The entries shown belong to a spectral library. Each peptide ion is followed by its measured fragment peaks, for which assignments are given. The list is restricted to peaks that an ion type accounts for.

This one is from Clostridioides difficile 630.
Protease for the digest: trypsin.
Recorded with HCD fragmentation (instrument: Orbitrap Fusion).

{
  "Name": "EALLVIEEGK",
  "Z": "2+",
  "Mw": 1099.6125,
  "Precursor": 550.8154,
  "masses": [147.113,173.091,183.076,186.124,201.087,204.134,296.160,314.169,315.166,333.176,342.202,409.243,444.207,462.221,575.305,674.369,787.458,900.539],
  "heights": [0.10,0.36,0.19,0.20,0.70,0.33,0.18,0.40,0.28,0.43,0.15,0.26,0.35,0.50,0.88,1.00,0.55,0.19],
  "label": ["y1","a2","b2-H2O","y2-H2O","b2","y2","b3-H2O","b3","y3-H2O","y3","int(VIE)","b4-H2O","y4-H2O","y4","y5","y6","y7","y8"]
}
ID confidence: 99%

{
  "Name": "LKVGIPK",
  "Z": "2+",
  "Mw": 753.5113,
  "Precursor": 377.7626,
  "masses": [147.113,157.097,183.150,211.144,225.160,226.155,227.136,242.186,244.165,268.166,270.182,285.193,312.707,321.221,323.245,339.238,341.255,357.250,370.281,381.251,398.276,414.271,483.364,511.360,513.339,641.436],
  "heights": [0.13,0.01,0.03,0.02,0.03,0.20,0.02,0.06,1.00,0.01,0.03,0.01,0.03,0.02,0.01,0.01,0.03,0.02,0.08,0.02,0.09,0.08,0.01,0.02,0.15,0.05],
  "label": ["y1","int(VG)","int(IP-CO)","int(IP)","b2-NH3","y2-H2O","y2-NH3","b2","y2","int(GIP)","int(VGI)","int(KVG)","y6-NH3++","y6++","b3-H2O","y3-H2O","b3","y3","a4","b4-NH3","b4","y4","a5","b5","y5","y6"]
}
ID confidence: 99%

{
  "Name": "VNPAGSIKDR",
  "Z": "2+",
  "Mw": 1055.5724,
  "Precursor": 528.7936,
  "masses": [169.097,175.119,186.123,197.092,212.102,214.118,226.119,283.140,290.146,294.146,311.171,313.151,338.193,373.711,413.232,418.239,422.238,470.252,470.748,479.259,531.326,618.358,657.369,658.358,675.379,728.411,729.386,746.416,825.455,826.436,843.468,957.515],
  "heights": [0.23,0.19,0.07,0.11,0.03,0.25,0.03,0.02,0.04,0.02,0.03,0.04,0.09,0.12,0.04,0.08,1.00,0.01,0.05,0.10,0.06,0.06,0.01,0.02,0.58,0.02,0.02,0.41,0.03,0.04,0.87,0.02],
  "label": ["int(PA)","y1","a2","b2-NH3","int(NP)","b2","int(PAG)","int(NPA)","y2","b3-NH3","b3","int(PAGS)","y6++","y7++","y8-H2O++","y3","y8++","y9-H2O++","y9-NH3++","y9++","y4","y5","y6-H2O","y6-NH3","y6","y7-H2O","y7-NH3","y7","y8-H2O","y8-NH3","y8","y9"]
}
ID confidence: 99%

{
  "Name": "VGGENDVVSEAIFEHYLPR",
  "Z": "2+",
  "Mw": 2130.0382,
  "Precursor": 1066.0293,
  "masses": [272.171,329.145,385.258,554.223,555.207,572.228,671.307,685.376,814.410,961.491,1074.570,1145.607,1274.637,1361.681,1460.769,1559.794],
  "heights": [0.38,0.13,0.15,0.14,0.24,0.23,0.17,0.58,0.19,0.47,0.36,0.48,0.20,1.00,0.63,0.16],
  "label": ["y2","int(NDV)","y3","b6-H2O","b6-NH3","b6","b7","y5","y6","y7","y8","y9","y10","y11","y12","y13"]
}
ID confidence: 99%